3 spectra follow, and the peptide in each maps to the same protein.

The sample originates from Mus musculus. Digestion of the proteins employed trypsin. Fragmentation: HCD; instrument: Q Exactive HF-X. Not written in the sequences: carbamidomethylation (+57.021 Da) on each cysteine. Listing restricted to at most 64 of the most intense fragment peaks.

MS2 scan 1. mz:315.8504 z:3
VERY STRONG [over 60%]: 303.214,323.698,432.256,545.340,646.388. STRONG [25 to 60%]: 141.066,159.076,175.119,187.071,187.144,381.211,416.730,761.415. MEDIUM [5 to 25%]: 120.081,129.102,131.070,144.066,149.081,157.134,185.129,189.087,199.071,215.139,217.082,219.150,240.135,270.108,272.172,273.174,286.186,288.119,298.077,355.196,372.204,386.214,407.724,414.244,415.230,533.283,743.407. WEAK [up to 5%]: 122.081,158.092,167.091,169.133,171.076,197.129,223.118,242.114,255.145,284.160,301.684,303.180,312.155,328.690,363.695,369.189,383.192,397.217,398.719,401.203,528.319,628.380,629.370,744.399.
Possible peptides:
1. LADTLEKR | 99%
Annotated peaks: {"432.26": "y3", "545.34": "y4", "303.21": "y2", "323.70": "y5++", "646.39": "y5", "175.12": "y1", "416.73": "y7++", "381.21": "y6++", "187.07": "AD internal", "187.14": "TL-CO internal", "159.08": "AD-CO internal", "761.42": "y6", "407.72": "y7-H2O++", "288.12": "ADT internal", "157.13": "a2", "372.20": "y6-H2O++", "273.17": "y4++", "189.09": "DT-CO internal", "217.08": "DT internal", "386.21": "b7++", "270.11": "ADT-H2O internal", "215.14": "TL internal", "414.24": "y3-H2O", "286.19": "y2-NH3", "185.13": "b2", "743.41": "y6-H2O", "415.23": "y3-NH3", "199.07": "DT-H2O internal", "383.19": "b4-H2O", "628.38": "y5-H2O", "158.09": "y1-NH3", "528.32": "y4-NH3", "401.20": "b4", "197.13": "TL-H2O internal"}

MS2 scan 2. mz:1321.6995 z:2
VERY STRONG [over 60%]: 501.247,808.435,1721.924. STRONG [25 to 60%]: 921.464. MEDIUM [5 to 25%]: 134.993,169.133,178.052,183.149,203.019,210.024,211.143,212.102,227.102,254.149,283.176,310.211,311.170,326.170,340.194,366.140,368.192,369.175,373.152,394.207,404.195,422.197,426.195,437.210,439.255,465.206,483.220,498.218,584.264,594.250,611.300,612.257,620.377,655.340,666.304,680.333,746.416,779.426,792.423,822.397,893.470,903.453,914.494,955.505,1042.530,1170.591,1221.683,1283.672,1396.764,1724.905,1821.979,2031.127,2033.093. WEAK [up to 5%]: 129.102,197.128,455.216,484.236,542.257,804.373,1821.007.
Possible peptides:
1. GGPVGDEPLVPEVILQSFPPLPPCK | 99%
Annotated peaks: {"808.44": "y7", "501.25": "y4", "1721.92": "y15", "921.46": "b10", "369.18": "PVGD internal", "612.26": "b7", "283.18": "a4", "169.13": "PV-CO internal", "594.25": "b7-H2O", "822.40": "b9", "211.14": "PL internal", "465.21": "b6-H2O", "483.22": "b6", "498.22": "PVGDE internal", "311.17": "b4", "903.45": "b10-H2O", "212.10": "b3", "893.47": "a10", "1042.53": "y9", "326.17": "VPE internal", "439.26": "EPLV internal", "2031.13": "y18", "1283.67": "y11", "227.10": "EP internal", "404.20": "y3", "955.51": "y8", "1396.76": "y12", "310.21": "PLV internal", "183.15": "PL-CO internal", "1170.59": "y10", "584.26": "a7", "340.19": "a5", "368.19": "b5", "254.15": "GPV internal", "129.10": "y1-H2O", "197.13": "PV internal"}

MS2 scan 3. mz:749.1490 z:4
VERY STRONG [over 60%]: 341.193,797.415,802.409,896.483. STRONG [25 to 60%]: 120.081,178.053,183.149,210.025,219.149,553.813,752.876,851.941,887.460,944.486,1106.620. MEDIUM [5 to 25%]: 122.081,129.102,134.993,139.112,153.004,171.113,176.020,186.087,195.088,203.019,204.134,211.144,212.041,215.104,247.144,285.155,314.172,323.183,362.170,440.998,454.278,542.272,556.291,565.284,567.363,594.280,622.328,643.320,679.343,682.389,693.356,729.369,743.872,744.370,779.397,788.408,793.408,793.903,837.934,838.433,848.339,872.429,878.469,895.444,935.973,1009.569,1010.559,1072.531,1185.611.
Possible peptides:
1. VFGTHTTQKELFDVVANPLVDDLIHGK | 99%
Annotated peaks: {"896.48": "y8", "341.19": "y3", "797.42": "y7", "802.41": "b14++", "752.88": "b13++", "1106.62": "y10", "120.08": "Imm-F", "944.49": "b17++", "553.81": "y10++", "887.46": "b16++", "851.94": "b15++", "219.15": "a2", "183.15": "PL-CO internal", "129.10": "y1-H2O", "682.39": "y6", "211.14": "PL internal", "204.13": "y2", "1009.57": "y9", "454.28": "y4", "872.43": "b8", "567.36": "y5", "186.09": "AN internal", "247.14": "b2", "935.97": "b17-NH3++", "878.47": "y8-H2O", "744.37": "b7", "779.40": "y7-H2O", "793.90": "b14-NH3++", "195.09": "HG internal", "323.18": "y3-H2O", "215.10": "DV internal", "362.17": "FDV internal", "793.41": "b14-H2O++", "643.32": "b6", "285.16": "VAN internal", "743.87": "b13-H2O++", "565.28": "b10++", "542.27": "b5", "171.11": "VA internal", "314.17": "DVV internal"}

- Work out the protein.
  Kinesin-like protein KIF23 (Kif23, E9Q5G3).

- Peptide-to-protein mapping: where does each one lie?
  VFGTHTTQKELFDVVANPLVDDLIHGK (78-104), GGPVGDEPLVPEVILQSFPPLPPCK (461-485), LADTLEKR (498-505).

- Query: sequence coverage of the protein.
  Coverage 6% (60/953 residues).